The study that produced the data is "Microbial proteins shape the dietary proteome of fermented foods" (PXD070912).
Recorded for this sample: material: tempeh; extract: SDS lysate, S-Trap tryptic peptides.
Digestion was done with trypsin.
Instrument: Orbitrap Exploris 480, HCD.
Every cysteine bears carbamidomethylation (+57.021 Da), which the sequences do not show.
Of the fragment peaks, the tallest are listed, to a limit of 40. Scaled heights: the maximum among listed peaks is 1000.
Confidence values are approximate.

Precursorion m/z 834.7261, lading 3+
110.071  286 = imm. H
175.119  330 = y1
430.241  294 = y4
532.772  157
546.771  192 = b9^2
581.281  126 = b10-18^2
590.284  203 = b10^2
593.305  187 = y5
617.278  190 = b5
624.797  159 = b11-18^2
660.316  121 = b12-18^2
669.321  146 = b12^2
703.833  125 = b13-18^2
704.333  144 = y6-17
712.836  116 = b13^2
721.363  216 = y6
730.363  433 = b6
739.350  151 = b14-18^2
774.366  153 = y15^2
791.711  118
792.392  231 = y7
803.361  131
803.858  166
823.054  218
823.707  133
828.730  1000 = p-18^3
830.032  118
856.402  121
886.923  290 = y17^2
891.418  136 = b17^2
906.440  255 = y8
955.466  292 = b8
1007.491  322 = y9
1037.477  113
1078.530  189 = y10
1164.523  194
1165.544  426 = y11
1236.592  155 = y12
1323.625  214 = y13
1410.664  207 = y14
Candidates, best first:
#1 INDHHLPQHSSASATNAQYPSAR (prob. 90%)
Modifications: none | Calculated monoisotopic mass: 2501.1796 Da | Intensity explained: 83% | Cleavages seen: 15 of 22 | Measured neutral mass: 2501.156 Da | Stretches of unproven order: I1-H5, P7-Q8, P20-A22